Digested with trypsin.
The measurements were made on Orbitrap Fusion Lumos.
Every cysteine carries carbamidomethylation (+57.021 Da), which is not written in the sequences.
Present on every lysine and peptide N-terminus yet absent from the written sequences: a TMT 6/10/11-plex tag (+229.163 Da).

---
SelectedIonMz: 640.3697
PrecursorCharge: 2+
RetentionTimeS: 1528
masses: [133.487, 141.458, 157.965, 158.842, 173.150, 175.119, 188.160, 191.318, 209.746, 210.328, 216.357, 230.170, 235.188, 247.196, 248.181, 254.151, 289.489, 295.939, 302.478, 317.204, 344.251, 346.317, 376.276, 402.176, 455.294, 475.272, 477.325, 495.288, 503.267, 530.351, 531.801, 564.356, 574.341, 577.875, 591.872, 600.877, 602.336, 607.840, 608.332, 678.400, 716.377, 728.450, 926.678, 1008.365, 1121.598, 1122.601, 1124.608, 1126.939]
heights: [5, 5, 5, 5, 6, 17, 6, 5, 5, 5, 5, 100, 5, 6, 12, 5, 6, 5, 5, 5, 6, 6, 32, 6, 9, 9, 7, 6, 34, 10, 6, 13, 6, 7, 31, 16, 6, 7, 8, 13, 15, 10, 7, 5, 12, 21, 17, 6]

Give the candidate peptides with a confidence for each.
SGEVNSTK
Confidence: 99%

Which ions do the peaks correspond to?
376.276  y1+
477.325  y2+
564.356  y3+
678.400  y4+
317.204  b1+
503.267  b3+
602.336  b4+
716.377  b5+
475.272  a3+
574.341  a4+
230.170  cleaved tag